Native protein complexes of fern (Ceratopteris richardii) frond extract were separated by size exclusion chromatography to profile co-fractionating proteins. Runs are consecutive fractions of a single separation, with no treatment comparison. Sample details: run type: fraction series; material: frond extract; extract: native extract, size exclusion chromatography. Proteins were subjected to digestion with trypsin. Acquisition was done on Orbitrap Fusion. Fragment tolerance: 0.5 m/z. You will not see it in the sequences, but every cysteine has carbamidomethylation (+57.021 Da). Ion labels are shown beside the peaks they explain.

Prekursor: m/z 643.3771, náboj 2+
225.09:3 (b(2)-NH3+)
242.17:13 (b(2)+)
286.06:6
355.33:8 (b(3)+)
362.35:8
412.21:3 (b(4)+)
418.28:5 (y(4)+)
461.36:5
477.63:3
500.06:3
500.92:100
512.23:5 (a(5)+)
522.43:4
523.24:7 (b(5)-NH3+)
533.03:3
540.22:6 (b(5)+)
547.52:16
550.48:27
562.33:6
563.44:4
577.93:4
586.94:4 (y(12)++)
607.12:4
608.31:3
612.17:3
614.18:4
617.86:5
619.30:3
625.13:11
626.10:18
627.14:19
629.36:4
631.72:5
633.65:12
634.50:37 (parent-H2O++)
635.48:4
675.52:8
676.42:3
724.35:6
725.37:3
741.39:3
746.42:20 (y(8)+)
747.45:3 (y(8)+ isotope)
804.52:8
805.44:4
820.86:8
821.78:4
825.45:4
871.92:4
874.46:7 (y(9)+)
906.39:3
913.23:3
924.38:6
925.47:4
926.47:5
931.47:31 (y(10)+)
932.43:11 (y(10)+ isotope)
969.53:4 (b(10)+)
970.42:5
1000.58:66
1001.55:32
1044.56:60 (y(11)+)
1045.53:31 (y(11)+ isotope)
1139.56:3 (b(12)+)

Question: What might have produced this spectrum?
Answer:
1. IQLGQGSALTVAK, 99%